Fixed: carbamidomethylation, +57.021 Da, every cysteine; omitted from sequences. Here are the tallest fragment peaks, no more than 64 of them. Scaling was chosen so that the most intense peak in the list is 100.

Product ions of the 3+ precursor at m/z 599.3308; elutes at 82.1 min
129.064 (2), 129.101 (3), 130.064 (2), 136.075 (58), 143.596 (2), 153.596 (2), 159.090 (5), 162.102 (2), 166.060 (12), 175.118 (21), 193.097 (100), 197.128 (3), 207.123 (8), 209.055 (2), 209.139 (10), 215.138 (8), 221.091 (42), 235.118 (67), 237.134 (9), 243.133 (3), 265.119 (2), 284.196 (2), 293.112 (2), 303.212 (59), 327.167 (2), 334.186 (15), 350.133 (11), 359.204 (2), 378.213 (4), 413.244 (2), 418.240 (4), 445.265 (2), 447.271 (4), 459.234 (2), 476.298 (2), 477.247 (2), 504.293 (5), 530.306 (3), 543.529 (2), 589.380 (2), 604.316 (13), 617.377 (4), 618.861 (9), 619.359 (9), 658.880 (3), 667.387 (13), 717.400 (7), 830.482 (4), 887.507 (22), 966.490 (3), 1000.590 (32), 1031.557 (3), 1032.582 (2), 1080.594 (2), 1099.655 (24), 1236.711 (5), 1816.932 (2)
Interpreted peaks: a2 (193.097), int. PH (235.118), y2 (303.212), imm(Y) (136.075), b2 (221.091), y8 (1000.590), y9 (1099.655), y7 (887.507), y1 (175.118), int. PHV (334.186), y11²⁺ (667.387), y4 (604.316), b3 (350.133), int. HV-CO (209.139), int. HV (237.134), y10²⁺ isotope (619.359), y10²⁺ (618.861), int. PH-CO (207.123), int. EI-CO (215.138), y5 (717.400), imm(W) (159.090), y10 (1236.711), int. PHVIG (504.293), int. IPHV (447.271), y6 (830.482), y3 (418.240), int. PHVIGL (617.377), int. EI (243.133), b9 (966.490), y11-NH3²⁺ (658.880), int. YE-CO (265.119), y2-NH3²⁺ (143.596), y5²⁺ (359.204), int. IGL (284.196), int. YE (293.112)
Likeliest peptide: GYEIPHVIGLLWDKR (99%)
PTMs: none
Elemental formula: C85H130N22O21
Monoisotopic mass: 1794.9781 Da
Share of listed intensity explained: 91%
Cleavages seen: 13 of 14
Source protein: ATP citrate lyase, alpha subunit (aclA, A0A0K2G940)
Taxon: Nitrospira moscoviensis
Order not shown by the fragments: G1-Y2

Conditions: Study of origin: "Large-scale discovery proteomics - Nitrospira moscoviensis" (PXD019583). The specimen is from Nitrospira moscoviensis. The sample: run type: fraction series; strain: M-1; genome: NZ_CP011801.1; material: cells; medium: NOB mineral salts medium with nitrite; setting: membrane bioreactor, steady state; extract: soluble protein fraction, high pH reversed-phase fractionated; fraction: high pH fraction 7. The sample was digested using trypsin. Instrument for these spectra: Q Exactive.